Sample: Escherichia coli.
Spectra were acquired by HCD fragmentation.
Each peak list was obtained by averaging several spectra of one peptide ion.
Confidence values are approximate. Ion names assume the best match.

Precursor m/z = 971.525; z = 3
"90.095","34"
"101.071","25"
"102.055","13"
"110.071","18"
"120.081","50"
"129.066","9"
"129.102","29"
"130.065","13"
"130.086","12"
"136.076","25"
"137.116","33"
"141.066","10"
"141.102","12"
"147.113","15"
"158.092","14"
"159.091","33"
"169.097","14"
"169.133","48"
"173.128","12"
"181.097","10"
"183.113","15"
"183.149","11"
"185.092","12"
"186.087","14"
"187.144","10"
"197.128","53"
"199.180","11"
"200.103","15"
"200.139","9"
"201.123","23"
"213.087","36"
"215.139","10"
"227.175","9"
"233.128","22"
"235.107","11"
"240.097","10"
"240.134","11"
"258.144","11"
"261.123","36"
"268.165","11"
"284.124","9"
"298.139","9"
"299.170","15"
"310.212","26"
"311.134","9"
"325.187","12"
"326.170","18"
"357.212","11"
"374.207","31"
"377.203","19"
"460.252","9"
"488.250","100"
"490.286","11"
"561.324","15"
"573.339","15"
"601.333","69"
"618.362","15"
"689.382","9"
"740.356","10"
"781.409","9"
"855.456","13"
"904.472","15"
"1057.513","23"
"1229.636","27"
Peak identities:
147.113  y1
377.203  y3
490.286  y4
904.472  y8
1229.636  y11
129.102  y1-H2O
130.086  y1-NH3
258.144  y2-H2O
101.071  imm. Q
102.055  imm. E
136.076  imm. Y
Top candidate: YGLNIKPVILAA(me3)DGSEPDLSQQALTEK
Confidence: probable
Formula: C130H214N32O43 | Calculated monoisotopic mass: 2911.5543 Da | Share of listed intensity explained: 16% | Cleavages seen: 5 of 26 | Source protein: Leucine--tRNA ligase (leuS, P07813) | Residues: 352-378 | Species: Escherichia coli | Stretches of unproven order: Y1-E16, P17-L19, S20-A23, T25-E26